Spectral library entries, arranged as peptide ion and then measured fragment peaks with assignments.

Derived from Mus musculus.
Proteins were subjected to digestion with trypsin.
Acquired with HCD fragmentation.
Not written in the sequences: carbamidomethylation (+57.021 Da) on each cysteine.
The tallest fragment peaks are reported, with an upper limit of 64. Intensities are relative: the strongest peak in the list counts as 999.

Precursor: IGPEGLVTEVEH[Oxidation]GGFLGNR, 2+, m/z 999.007
147.1130  105
155.0817  63 (internal GP)
175.1189  208 (y(1))
183.1497  78
185.1651  74 (internal LV-CO)
187.0710  58 (internal EG)
199.1085  78 (internal PE-CO)
201.1239  62 (internal VT)
211.1451  59
213.1593  62 (internal LV)
215.1395  63
226.1198  58
227.1030  173 (internal PE)
229.1169  58 (internal EV)
261.1245  58
284.1236  240 (internal GPE)
302.8176  115
341.1463  64 (internal GPEG)
346.1831  149 (y(3))
369.2126  143 (a(4))
397.2094  191 (b(4))
426.2347  174 (a(5))
436.2188  73 (b(5)-H2O)
454.2303  217 (b(5))
459.2681  67 (y(4))
468.2833  72
496.2771  71 (internal PEGLV)
525.3037  73
539.3205  206 (a(6))
549.3037  61 (b(6)-H2O)
553.2960  166
567.3152  214 (b(6))
621.3648  63
638.3946  121
666.3879  147 (b(7))
720.3757  87 (y(7))
779.4050  61
856.4160  62 (y(8)-NH3)
873.4343  136 (y(8))
913.9581  277 (y(17)++)
938.4913  74
942.4595  120 (y(18)++)
943.4869  81
969.4854  60
981.4761  122
984.4833  60
989.9869  107
990.4963  145 (prec-NH3++)
1002.4747  246 (y(9))
1084.5658  69
1101.5469  332 (y(10))
1148.6271  105
1212.5935  81
1230.5889  299 (y(11))
1232.6033  58
1269.5638  62
1270.5730  102
1296.6587  92
1331.6339  999 (y(12))
1430.7042  546 (y(13))
1543.8098  116
1544.7905  116
1556.7919  89
1600.7997  198 (y(15))
Conf.: 0.90